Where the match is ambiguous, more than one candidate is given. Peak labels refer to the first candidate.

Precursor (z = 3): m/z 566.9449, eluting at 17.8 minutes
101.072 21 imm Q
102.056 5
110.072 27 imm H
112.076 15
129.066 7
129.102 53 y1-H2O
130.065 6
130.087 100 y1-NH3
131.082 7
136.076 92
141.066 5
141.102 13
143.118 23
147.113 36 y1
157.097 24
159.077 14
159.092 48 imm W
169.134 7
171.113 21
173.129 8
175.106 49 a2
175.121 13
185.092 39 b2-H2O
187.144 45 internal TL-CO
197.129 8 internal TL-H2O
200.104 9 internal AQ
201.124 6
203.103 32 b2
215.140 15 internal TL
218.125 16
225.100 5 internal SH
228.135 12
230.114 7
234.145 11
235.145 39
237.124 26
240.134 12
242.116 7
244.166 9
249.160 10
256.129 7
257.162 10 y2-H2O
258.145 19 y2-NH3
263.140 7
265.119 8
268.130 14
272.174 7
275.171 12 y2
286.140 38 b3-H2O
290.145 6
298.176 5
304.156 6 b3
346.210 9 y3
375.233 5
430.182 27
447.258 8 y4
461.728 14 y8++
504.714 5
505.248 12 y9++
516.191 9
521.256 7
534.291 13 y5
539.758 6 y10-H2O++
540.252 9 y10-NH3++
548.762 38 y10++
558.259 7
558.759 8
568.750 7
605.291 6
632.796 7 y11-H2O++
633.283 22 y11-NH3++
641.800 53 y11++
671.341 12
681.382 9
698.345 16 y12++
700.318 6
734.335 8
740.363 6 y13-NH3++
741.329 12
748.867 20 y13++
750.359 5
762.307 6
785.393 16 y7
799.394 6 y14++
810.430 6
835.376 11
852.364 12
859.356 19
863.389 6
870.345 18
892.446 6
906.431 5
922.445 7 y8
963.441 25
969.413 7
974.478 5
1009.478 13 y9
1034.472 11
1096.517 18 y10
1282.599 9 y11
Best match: TTTLWSSHNHSTAQK [near certain]
Modifications: none
Formula: C72H111N23O25
Calculated monoisotopic mass: 1697.8121 Da
Mass error: +0.4 ppm
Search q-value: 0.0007
Observed mass: 1697.813 Da
Termini: one end was not made by the enzyme

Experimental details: Cleaved with trypsin. Instrument: Q Exactive.